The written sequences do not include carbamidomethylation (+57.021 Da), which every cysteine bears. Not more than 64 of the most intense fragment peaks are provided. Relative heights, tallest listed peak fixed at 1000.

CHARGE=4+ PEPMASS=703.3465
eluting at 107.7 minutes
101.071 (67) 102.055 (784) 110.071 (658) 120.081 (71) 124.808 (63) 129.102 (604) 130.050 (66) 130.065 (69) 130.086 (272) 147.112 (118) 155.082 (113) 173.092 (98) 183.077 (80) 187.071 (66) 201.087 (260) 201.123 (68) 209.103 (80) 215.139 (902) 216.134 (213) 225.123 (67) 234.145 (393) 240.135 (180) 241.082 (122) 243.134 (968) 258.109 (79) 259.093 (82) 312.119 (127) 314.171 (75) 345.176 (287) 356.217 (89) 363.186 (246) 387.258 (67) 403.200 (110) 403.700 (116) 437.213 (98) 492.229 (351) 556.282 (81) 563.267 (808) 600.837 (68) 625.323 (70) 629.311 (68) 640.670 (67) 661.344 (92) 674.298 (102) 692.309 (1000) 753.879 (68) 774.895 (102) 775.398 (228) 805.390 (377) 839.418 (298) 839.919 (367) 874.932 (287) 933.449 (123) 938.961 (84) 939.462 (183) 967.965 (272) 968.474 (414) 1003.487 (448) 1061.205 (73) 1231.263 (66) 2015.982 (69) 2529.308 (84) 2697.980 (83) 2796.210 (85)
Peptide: LEIEKEELQHALDEAEGALEAEESK [very strong, 99%]
Calculated mass: 2809.3505 Da
Explained intensity: 85%
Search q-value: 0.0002
Peak assignments: 147.112 y1, 234.145 y2, 363.186 y3, 492.229 y4, 563.267 y5, 692.309 y6, 805.390 y7, 403.200 y7++, 933.449 y9, 243.134 b2, 356.217 b3, 625.323 b10++, 774.895 b13++, 839.418 b14++, 874.932 b15++, 939.462 b16++, 967.965 b17++, 1003.487 b18++, 129.102 y1-H2O, 130.086 y1-NH3, 216.134 y2-H2O, 345.176 y3-H2O, 173.092 y3-H2O++, 674.298 y6-H2O, 225.123 b2-H2O, 215.139 a2, 183.077 int. EA-H2O, 187.071 int. EG, 201.087 int. EA, 209.103 int. HA, 241.082 int. EE-H2O, 258.109 int. AEG, 259.093 int. EE, 314.171 int. ALE, 437.213 int. HALD, 101.071 Imm-Q, 102.055 Imm-E, 110.071 Imm-H, 839.919 b14++ 13C, 968.474 b17++ 13C

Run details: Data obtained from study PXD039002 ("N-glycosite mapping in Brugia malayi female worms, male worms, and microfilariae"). Sampled organism(s): Brugia malayi. Sample details: material: whole worms; time: adult female; treatment: PNGase F deglycosylation in 18O water; extract: total tryptic peptides (no enrichment). Cleavage enzyme: trypsin. Fragmentation was carried out by HCD, with Q Exactive as the instrument.